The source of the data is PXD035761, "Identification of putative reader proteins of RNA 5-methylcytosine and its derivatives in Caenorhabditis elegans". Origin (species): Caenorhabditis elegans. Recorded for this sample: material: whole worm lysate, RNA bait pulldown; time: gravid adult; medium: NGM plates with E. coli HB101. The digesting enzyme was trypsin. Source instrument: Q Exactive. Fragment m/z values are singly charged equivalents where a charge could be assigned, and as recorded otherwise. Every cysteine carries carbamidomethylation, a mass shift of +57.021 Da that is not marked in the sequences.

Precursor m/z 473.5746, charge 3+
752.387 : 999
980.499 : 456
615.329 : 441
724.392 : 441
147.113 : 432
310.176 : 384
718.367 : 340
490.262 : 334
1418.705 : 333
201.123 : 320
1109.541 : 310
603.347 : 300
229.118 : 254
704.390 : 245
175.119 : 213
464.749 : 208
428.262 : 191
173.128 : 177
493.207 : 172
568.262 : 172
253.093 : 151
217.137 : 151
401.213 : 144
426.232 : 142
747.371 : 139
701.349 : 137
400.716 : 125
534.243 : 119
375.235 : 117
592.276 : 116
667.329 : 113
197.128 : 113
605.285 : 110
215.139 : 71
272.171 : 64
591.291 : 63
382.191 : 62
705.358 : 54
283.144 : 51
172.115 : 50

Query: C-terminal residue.
Lysine, i.e. K.

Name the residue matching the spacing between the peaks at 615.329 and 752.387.
Peak-to-peak difference 137.058; matches histidine (H), residue mass 137.059.

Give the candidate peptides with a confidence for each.
MIRVDHVEEYK [99%]

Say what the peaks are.
mz,ion
147.113,y1
201.123,b3 2+
217.137,a2
229.118,VE internal
253.093,DH internal
310.176,y2
426.232,b7 2+
568.262,y4
615.329,b5
667.329,y5
724.392,a6
752.387,b6
980.499,b8
1109.541,b9
1418.705,parent

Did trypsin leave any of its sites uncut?
1 skipped, after R3.